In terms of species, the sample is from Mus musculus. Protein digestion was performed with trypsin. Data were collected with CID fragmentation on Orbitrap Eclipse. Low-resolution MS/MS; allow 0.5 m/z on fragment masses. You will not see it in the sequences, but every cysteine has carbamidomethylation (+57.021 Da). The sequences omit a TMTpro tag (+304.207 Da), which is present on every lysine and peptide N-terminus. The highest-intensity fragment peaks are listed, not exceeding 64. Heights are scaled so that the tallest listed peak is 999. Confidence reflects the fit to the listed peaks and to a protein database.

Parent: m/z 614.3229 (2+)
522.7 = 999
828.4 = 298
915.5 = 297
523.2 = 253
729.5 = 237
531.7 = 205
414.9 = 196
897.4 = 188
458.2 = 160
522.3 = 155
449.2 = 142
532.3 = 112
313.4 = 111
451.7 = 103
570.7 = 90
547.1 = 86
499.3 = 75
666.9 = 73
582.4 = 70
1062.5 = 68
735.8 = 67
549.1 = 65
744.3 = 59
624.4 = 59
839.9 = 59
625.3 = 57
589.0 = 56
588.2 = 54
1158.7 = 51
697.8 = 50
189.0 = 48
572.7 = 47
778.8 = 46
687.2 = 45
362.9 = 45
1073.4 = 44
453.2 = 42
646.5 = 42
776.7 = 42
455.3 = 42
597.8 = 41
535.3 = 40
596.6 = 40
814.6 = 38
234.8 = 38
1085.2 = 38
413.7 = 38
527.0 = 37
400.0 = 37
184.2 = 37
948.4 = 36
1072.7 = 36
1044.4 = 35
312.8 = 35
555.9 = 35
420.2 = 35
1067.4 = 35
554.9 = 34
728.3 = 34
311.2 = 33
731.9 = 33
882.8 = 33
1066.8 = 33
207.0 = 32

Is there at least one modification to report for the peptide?
Nope.

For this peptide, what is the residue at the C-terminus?
Residue: phenylalanine (F).

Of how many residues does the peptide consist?
Residues: 8.

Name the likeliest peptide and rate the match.
GYGFVSFF [almost certain]

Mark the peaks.
- 313.4: y2
- 499.3: y4
- 582.4: b3
- 729.5: b4
- 828.4: b5
- 897.4: b6-H2O
- 915.5: b6
- 1062.5: b7

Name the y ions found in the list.
y2 and y4.